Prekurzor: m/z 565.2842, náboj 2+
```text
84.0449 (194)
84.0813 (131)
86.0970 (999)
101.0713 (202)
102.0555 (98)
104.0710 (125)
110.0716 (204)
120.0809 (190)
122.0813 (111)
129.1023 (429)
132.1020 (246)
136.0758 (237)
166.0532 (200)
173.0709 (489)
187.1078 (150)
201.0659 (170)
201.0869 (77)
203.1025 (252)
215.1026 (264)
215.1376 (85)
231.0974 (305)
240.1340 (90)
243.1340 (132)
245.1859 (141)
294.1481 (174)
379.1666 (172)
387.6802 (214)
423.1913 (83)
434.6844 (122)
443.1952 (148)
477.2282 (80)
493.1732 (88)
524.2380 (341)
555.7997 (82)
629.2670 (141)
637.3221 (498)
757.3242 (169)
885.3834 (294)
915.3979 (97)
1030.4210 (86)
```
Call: YEHAQQQLL
Certainty: confident
Mods: none | Formula: C50H76N14O16 | Calculated monoisotopic mass: 1128.5564 Da | Mass error: -2.2 ppm | Bonds covered: 4 of 8 | Source protein: Docking protein 1 (DOK1, Q99704) | Protein's organism: Homo sapiens | Residues the ladder does not order: Y1-Q5
Assignments:
132.1020 y1
245.1859 y2
629.2670 b5
757.3242 b6
379.1666 b6^2
885.3834 b7
443.1952 b7^2
434.6844 b7-NH3^2
84.0449 Imm-E-H2O
86.0970 Imm-L/I
101.0713 Imm-Q
102.0555 Imm-E
110.0716 Imm-H
136.0758 Imm-Y

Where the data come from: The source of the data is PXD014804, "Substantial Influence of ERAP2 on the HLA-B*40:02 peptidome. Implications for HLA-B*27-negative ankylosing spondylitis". Sample: Homo sapiens. Conditions of this sample: strain: HMy2.C1R transfected with HLA-B*40:02; material: B lymphoblastoid cells; extract: HLA class I-bound peptides (W6/32 immunoaffinity, acid elution). Proteolytic digestion was not part of the sample preparation. The instrument was Q Exactive, and the fragmentation method was HCD.